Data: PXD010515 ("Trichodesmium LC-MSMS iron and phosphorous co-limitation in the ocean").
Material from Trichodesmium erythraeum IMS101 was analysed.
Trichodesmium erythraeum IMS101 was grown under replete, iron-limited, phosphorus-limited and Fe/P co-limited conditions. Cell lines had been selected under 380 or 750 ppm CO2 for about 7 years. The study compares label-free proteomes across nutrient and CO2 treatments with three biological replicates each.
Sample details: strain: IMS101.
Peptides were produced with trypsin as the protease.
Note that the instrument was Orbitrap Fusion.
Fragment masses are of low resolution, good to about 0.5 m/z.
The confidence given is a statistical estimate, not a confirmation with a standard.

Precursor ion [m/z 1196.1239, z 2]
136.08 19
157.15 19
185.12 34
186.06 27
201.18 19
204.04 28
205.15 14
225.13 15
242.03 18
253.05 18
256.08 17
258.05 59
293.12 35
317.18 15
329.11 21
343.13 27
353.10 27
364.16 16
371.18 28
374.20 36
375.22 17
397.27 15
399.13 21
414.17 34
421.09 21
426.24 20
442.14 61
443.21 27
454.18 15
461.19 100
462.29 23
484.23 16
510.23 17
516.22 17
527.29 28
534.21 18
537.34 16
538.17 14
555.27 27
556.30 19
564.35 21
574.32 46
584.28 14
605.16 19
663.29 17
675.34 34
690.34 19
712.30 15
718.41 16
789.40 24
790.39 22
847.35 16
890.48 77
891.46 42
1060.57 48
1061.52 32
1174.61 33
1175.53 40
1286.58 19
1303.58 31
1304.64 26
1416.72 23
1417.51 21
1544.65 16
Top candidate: AIAEGIYEQLENGITNTLSGLGK
Match confidence: very strong
Modifications: none; Formula: C104H171N27O37; Calculated monoisotopic mass: 2390.2329 Da; Error: +0.1 ppm; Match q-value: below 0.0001; Source protein: Thylakoid lumen protein (Tery_3424, Q10Z04); Protein positions: 14-36
Annotation: 204.04 is y2, 317.18 is y3, 374.20 is y4, 461.19 is y5, 574.32 is y6, 675.34 is y7, 789.40 is y8, 890.48 is y9, 1060.57 is y11, 1174.61 is y12, 1303.58 is y13, 1416.72 is y14, 1544.65 is y15, 185.12 is b2, 256.08 is b3, 442.14 is b5, 555.27 is b6, 718.41 is b7, 847.35 is b8, 1286.58 is y13-NH3, 537.34 is b6-H2O, 157.15 is a2, 414.17 is a5, 527.29 is a6, 690.34 is a7, 136.08 is imm. Y, 462.29 is y5 iso1, 891.46 is y9 iso1, 1061.52 is y11 iso1, 1304.64 is y13 iso1